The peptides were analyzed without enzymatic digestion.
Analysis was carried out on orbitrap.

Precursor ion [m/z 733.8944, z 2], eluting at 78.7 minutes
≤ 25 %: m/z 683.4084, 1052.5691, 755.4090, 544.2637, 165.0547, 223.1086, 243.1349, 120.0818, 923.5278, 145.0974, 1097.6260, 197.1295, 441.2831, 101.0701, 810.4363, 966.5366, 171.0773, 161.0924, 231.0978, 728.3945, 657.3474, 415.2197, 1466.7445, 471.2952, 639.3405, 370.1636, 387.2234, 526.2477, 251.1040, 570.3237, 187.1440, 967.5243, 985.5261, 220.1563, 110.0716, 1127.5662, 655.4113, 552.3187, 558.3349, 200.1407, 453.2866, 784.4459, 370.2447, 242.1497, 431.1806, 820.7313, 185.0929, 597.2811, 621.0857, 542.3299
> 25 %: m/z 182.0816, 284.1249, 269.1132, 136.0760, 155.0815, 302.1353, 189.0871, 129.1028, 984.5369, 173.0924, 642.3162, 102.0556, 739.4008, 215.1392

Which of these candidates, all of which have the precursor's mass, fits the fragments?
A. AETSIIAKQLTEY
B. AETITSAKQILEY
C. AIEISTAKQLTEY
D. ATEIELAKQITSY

Option D. Matching b and y ions: 2 for A, 4 for B, 1 for C and 15 for D.

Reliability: 99%
Fragment assignments: 101.0701 (imm. Q) | 102.0556 (imm. E) | 136.0760 (imm. Y) | 145.0974 (a2) | 155.0815 (b2-H2O) | 161.0924 (int TS-CO) | 171.0773 (int TS-H2O) | 173.0924 (b2) | 182.0816 (y1) | 187.1440 (int IT-CO) | 189.0871 (int TS) | 197.1295 (int IT-H2O) | 200.1407 (int AK) | 215.1392 (int IT) | 231.0978 (int TE) | 242.1497 (int QI) | 243.1349 (int EI) | 251.1040 (y2-H2O) | 269.1132 (y2) | 284.1249 (b3-H2O) | 302.1353 (b3) | 370.1636 (y3) | 370.2447 (int KQI) | 387.2234 (a4) | 415.2197 (b4) | 441.2831 (int LAKQ) | 471.2952 (int KQIT) | 526.2477 (b5-H2O) | 544.2637 (b5) | 639.3405 (b6-H2O) | 657.3474 (b6) | 728.3945 (b7) | 739.4008 (y6) | 810.4363 (y7) | 923.5278 (y8) | 966.5366 (b9-H2O) | 967.5243 (b9-NH3) | 984.5369 (b9) | 1052.5691 (y9) | 1097.6260 (b10)